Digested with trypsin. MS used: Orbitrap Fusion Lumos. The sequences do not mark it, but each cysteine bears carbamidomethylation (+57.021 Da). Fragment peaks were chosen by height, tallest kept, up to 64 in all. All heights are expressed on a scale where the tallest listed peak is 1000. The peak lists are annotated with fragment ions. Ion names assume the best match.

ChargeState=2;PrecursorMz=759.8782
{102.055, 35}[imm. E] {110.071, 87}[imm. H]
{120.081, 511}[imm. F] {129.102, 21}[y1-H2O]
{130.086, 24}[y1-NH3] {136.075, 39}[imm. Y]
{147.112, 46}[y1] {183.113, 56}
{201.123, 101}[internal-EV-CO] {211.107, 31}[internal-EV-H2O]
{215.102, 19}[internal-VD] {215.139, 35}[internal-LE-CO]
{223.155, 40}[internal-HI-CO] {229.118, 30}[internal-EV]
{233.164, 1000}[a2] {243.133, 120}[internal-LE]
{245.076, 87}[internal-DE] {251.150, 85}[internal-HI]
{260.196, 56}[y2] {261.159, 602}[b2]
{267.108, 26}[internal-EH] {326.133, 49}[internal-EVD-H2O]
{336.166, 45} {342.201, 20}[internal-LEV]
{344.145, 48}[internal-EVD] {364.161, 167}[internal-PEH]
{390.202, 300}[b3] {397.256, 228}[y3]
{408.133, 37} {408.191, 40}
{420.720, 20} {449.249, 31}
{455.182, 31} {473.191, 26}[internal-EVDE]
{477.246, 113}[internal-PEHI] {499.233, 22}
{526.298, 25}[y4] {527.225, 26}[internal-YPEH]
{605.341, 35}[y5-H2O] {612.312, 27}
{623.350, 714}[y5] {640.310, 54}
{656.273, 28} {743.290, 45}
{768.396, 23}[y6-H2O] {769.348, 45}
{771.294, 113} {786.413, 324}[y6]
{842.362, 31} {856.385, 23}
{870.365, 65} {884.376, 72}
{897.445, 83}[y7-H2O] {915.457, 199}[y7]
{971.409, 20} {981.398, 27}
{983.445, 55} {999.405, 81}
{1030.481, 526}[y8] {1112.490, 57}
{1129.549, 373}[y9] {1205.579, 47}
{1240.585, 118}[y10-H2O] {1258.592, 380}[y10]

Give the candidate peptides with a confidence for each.
FLEVDEYPEHIK - 0.99

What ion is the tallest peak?
It is a2 at m/z 233.164: the first 2 residues (FL), charge 1+, minus CO.

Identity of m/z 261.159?
The ion b2 gives the peak at m/z 261.159; it corresponds to the first 2 residues (FL), charge 1+.

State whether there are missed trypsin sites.
Zero missed sites.